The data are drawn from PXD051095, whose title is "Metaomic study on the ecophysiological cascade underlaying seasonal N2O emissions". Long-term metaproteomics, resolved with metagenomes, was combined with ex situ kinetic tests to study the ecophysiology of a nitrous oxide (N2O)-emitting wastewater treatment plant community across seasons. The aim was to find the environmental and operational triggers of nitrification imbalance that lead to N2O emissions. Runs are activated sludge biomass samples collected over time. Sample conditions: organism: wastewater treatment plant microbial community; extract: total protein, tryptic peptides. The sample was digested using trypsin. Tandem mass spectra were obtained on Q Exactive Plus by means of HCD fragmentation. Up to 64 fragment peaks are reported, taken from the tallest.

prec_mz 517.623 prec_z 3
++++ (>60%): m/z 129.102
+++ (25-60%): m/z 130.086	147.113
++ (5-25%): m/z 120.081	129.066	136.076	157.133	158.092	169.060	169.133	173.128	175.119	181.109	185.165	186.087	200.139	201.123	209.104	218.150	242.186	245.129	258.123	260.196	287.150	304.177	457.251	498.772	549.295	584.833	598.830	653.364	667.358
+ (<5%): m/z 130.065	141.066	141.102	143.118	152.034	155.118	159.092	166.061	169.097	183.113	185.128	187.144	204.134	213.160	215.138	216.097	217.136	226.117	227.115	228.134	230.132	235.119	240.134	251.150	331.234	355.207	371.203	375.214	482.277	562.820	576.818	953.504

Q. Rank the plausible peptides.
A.
1. FRAPVRPGDTVHAK [very strong, 99%]

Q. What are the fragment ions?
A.
  147.113 y1 +K
  218.150 y2 +A
  355.207 y3 +H
  304.177 b2 +FR
  375.214 b3 +A
  498.772 b9 2+
  549.295 b10 2+ +T
  598.830 b11 2+ +V
  667.358 b12 2+ +H
  129.102 y1-H2O
  130.086 y1-NH3
  200.139 y2-H2O
  201.123 y2-NH3
  287.150 b2-NH3
  120.081 imm(F)

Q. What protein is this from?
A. MaoC family dehydratase (E4Q23_06875, A0ABX1TW70, Candidatus Accumulibacter), residues 90 to 103.

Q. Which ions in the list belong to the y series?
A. y1, y2 and y3.

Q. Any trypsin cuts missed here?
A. The count is 1, after R2.